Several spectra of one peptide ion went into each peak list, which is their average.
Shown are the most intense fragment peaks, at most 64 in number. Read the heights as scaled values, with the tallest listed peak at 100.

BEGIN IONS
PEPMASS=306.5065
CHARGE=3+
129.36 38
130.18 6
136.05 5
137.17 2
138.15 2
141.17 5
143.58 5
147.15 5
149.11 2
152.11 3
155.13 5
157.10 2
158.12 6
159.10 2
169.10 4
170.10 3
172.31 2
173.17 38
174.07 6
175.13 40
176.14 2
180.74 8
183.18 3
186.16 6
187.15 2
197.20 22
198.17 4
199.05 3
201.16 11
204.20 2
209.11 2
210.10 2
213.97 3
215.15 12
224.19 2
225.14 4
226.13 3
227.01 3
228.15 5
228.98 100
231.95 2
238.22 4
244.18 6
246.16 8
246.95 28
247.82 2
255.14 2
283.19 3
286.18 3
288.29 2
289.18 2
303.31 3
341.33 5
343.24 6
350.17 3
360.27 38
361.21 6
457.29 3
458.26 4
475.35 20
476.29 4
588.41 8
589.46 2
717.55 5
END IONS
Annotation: 175.13 (y1), 303.31 (y2), 360.27 (y3), 475.35 (y4), 238.22 (y4^2), 588.41 (y5), 197.20 (y5^3), 201.16 (b2), 157.10 (y1-18), 158.12 (y1-17), 343.24 (y3-17), 183.18 (b2-18), 173.17 (a2), 361.21 (y3+i), 476.29 (y4+i), 589.46 (y5+i)
Sequence: TVELDGKR, 99%
Modified residues: none
Theoretical neutral mass: 916.4978 Da
Explained intensity: 39%
Cleavages seen: 6 of 7
Order not fixed by the main ion series: T1-V2

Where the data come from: Derived from Zea mays. Fragment ions were generated by HCD. Fragment m/z values are accurate only to about 0.5.